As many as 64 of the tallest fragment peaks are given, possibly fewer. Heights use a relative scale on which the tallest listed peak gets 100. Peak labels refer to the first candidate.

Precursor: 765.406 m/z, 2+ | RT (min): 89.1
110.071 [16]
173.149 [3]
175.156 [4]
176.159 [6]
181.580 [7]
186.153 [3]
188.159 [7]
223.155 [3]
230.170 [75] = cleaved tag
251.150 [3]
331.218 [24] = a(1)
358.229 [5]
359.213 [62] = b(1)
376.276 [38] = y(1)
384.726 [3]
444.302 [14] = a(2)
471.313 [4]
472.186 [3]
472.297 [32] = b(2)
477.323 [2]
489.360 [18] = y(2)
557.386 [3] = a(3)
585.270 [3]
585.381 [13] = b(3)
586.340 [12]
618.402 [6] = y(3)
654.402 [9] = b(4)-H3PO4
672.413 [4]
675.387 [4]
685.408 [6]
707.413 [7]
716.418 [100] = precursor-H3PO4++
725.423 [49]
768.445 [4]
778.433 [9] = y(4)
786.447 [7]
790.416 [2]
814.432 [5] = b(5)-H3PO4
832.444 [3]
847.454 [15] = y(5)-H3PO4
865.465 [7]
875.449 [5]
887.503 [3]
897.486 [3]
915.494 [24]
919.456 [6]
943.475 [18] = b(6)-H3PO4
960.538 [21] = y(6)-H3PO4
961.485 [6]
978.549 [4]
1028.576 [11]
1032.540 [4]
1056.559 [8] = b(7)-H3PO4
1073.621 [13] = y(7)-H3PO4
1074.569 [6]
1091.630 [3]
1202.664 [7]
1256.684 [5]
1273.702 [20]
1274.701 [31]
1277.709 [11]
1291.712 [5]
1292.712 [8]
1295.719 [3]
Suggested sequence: [TMT6plex]-EILS[Phospho]C[Carbamidomethyl]EIK[TMT6plex]
Reliability: very strong, 99%
Modifications: a TMT 6/10/11-plex tag on the N-terminus, phosphorylation on S4, carbamidomethylation on C5 and a TMT 6/10/11-plex tag on K8; Calculated mass: 1528.7978 Da; Explained intensity: 59%; Bonds covered: 7 of 7; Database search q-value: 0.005; Source protein: Multidrug resistance-associated protein 2 (PF3D7_1229100, Q8I5C7); Protein's organism: Plasmodium falciparum; Observed mass: 1528.797 Da

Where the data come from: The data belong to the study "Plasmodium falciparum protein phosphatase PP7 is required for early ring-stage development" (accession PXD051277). Organism of origin: Plasmodium falciparum 3D7. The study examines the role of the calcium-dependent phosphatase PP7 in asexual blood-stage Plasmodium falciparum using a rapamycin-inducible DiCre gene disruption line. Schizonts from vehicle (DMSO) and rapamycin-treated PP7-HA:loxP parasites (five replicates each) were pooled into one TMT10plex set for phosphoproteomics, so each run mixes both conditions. The protease here was trypsin. The fragmentation method was HCD, and the measurements were made on Orbitrap Eclipse.